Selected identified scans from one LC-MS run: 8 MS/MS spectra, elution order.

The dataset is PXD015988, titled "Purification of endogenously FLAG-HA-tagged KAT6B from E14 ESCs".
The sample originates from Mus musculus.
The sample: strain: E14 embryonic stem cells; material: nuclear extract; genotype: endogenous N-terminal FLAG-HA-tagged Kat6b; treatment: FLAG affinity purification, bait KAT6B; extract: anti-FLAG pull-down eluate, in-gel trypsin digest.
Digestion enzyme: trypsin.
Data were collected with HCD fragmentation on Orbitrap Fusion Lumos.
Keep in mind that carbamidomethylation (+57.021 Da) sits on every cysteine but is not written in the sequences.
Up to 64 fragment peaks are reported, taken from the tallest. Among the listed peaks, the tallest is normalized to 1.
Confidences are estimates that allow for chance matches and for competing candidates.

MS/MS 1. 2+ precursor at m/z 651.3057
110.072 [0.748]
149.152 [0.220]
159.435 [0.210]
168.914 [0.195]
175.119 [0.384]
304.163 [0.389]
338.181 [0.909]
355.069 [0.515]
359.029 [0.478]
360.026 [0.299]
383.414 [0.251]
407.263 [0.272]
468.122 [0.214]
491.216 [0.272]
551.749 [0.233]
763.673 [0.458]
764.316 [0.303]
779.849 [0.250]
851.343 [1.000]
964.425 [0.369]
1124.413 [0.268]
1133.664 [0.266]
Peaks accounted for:
175.12,y(1) +R
304.16,y(2) +E
764.32,y(8)
851.34,y(9) +S
964.43,y(10) +L
338.18,b(3) +ISH
110.07,immonium H
Best hit: ISHLSGSGSGDER [90%]

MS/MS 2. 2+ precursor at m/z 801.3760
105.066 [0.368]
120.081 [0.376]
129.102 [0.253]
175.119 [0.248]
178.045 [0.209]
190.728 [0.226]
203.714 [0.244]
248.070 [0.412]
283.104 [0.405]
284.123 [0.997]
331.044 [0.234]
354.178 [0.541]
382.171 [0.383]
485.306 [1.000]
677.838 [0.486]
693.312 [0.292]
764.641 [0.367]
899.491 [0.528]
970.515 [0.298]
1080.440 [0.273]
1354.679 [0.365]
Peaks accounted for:
485.31,y(5)
899.49,y(9)
970.52,y(10) +A
1354.68,y(14)
677.84,y(14)^2
248.07,b(2) +SC
129.10,y(1)-H2O
284.12,internal-PGE
Best hit: SCPGETAVAEDPAGLK [90%]

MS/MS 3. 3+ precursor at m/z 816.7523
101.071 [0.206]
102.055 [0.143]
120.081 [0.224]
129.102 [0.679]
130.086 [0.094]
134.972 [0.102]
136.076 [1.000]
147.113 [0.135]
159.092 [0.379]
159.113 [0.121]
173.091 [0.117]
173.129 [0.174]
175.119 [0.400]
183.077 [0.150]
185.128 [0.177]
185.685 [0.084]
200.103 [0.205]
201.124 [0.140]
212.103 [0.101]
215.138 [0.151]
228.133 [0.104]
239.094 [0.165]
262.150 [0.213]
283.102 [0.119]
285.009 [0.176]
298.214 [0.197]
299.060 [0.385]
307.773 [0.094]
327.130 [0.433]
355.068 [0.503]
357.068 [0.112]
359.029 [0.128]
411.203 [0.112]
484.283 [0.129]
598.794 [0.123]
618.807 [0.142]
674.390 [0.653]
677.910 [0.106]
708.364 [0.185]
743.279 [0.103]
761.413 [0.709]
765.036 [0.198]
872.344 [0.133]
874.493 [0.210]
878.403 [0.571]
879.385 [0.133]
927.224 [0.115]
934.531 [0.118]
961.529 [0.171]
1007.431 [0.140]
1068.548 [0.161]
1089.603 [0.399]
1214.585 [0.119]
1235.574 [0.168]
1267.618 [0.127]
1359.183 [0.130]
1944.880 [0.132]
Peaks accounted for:
175.12,y(1) +R
262.15,y(2) +S
674.39,y(6)
761.41,y(7) +S
874.49,y(8) +L
961.53,y(9) +S
484.28,b(4)
1214.59,b(11)
120.08,b(2)-H2O^2
598.79,b(11)-H2O^2
101.07,immonium Q
102.06,immonium E
Best hit: KQQVTAVDQSECLSLSGLLESR [90%]

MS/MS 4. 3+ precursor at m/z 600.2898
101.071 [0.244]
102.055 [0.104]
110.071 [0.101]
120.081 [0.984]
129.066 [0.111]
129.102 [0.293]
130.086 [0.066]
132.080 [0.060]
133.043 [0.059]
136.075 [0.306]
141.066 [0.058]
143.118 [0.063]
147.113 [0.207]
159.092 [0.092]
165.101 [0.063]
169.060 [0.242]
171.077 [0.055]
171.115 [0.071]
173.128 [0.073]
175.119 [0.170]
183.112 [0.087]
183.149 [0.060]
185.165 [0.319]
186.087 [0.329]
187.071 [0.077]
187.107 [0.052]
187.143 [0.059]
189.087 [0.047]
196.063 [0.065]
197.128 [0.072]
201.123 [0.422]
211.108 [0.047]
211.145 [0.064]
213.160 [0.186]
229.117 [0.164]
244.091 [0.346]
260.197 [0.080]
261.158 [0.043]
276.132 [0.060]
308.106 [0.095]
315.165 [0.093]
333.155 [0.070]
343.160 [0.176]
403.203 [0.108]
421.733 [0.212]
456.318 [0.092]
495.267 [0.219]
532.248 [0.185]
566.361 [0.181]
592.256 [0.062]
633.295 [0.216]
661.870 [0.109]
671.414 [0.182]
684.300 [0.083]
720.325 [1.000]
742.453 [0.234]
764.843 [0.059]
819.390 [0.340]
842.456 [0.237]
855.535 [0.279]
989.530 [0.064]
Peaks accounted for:
175.12,y(1) +R
403.20,y(3) +NN
532.25,y(4) +E
633.30,y(5) +T
720.33,y(6) +S
819.39,y(7) +V
186.09,b(2) +GQ
333.16,b(3) +F
592.26,b(5) +CV
169.06,b(2)-NH3
101.07,immonium Q
102.06,immonium E
120.08,immonium F
133.04,immonium C(cam)
Best hit: GQFCVFQLVSTENNR [99%]

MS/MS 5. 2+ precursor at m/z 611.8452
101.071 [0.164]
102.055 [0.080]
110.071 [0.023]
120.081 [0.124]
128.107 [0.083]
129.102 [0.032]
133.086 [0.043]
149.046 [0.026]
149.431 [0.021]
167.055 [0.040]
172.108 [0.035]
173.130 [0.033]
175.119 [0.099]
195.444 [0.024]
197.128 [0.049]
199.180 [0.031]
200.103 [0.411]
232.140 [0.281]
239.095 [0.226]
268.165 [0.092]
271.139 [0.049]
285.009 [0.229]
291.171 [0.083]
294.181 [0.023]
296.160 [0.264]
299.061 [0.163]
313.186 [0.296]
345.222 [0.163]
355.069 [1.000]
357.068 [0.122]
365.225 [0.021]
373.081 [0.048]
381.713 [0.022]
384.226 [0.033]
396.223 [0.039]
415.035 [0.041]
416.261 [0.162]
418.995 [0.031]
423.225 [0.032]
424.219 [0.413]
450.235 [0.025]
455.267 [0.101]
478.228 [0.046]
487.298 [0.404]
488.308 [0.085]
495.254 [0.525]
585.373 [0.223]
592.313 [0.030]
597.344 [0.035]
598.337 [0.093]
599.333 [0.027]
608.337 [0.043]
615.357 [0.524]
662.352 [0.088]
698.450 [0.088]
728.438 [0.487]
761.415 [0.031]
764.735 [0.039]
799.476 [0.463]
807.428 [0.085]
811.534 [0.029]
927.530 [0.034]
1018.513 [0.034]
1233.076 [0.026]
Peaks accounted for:
175.12,y(1) +R
232.14,y(2) +G
345.22,y(3) +L
416.26,y(4) +A
487.30,y(5) +A
615.36,y(6) +Q
728.44,y(7) +L
799.48,y(8) +A
927.53,y(9) +Q
296.16,b(3) +(-17.03)-QLA
424.22,b(4) +Q
495.25,b(5) +A
608.34,b(6) +L
807.43,b(8) +QA
598.34,y(6)-NH3
478.23,b(5)-NH3
197.13,a(2)
268.17,a(3)
396.22,a(4)
172.11,internal-AQ-CO
200.10,internal-AQ
271.14,internal-AQA
313.19,internal-LAQ
384.23,internal-LAQA
101.07,immonium Q
Best hit: (-17.03)-QLAQALQAALGR [99%]

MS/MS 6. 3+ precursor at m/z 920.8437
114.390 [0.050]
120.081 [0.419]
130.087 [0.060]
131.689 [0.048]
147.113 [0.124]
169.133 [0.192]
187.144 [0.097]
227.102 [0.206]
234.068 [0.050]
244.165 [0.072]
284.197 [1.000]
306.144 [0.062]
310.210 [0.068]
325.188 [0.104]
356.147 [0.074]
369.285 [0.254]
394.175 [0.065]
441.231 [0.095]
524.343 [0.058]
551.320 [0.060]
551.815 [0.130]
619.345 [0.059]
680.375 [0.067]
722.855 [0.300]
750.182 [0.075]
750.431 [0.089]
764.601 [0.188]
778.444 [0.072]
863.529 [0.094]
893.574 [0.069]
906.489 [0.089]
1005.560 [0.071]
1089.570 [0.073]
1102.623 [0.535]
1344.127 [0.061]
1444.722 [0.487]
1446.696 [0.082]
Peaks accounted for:
147.11,y(1) +K
551.32,y(4) +QYI
778.44,y(6) +VQ
906.49,y(7) +Q
1005.56,y(8) +V
1102.62,y(9) +P
551.82,y(9)^2
441.23,b(4)
130.09,y(1)-NH3
187.14,a(2)
284.20,a(3)
227.10,internal-PE
306.14,internal-FTG
310.21,internal-PLV
325.19,internal-PVQ
680.38,internal-PVQVQQ
120.08,immonium F
Best hit: LTPELTPLVLFTGFEPVQVQQYIK [90%]

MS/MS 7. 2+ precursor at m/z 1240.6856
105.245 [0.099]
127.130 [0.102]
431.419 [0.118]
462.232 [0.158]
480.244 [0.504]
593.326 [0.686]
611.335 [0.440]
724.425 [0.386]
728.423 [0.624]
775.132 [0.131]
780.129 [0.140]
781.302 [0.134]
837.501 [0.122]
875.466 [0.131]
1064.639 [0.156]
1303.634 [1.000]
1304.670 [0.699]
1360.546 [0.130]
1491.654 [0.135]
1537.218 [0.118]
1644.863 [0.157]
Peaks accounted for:
728.42,y(7)
1303.63,y(12)
611.34,b(6)
724.43,b(7) +L
837.50,b(8) +I
1064.64,b(10) +NI
480.24,b(5)-H2O
593.33,b(6)-H2O
Best hit: (-17.03)-QVVSTLLINIIPEDYAPLNLSGK [90%]

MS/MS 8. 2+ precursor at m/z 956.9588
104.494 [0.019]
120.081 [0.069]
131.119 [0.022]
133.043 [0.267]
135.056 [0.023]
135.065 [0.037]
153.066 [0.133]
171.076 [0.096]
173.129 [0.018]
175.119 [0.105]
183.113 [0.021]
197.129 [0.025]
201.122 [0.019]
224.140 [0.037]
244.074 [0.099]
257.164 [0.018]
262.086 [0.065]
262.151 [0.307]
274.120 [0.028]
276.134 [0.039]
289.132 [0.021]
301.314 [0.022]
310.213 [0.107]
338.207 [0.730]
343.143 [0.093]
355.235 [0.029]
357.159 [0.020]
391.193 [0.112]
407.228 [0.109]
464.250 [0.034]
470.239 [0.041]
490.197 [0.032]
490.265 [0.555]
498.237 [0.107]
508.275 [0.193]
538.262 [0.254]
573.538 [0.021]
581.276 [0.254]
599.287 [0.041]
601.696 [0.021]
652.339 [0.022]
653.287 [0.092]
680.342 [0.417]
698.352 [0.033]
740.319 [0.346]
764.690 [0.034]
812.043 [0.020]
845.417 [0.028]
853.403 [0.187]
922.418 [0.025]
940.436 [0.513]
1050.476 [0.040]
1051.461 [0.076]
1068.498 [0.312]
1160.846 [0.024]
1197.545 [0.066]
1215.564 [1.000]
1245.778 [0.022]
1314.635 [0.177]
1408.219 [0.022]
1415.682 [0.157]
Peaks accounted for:
175.12,y(1) +R
262.15,y(2) +S
391.19,y(3) +E
538.26,y(4) +F
653.29,y(5) +D
740.32,y(6) +S
853.40,y(7) +L
940.44,y(8) +S
1068.50,y(9) +Q
1215.56,y(10) +F
1314.64,y(11) +V
1415.68,y(12) +T
338.21,b(3) +(-17.03)-QLL
498.24,b(4) +C
599.29,b(5) +T
698.35,b(6) +V
845.42,b(7) +F
922.42,y(8)-H2O
1050.48,y(9)-H2O
1051.46,y(9)-NH3
1197.55,y(10)-H2O
581.28,b(5)-H2O
680.34,b(6)-H2O
197.13,a(2)
310.21,a(3)
470.24,a(4)
173.13,internal-TV-CO
183.11,internal-TV-H2O
201.12,internal-TV
244.07,internal-CT-H2O
262.09,internal-CT
274.12,internal-LC
276.13,internal-FQ
120.08,immonium F
133.04,immonium C(cam)
Best hit: (-17.03)-QLLCTVFQSLSDFESR [99%]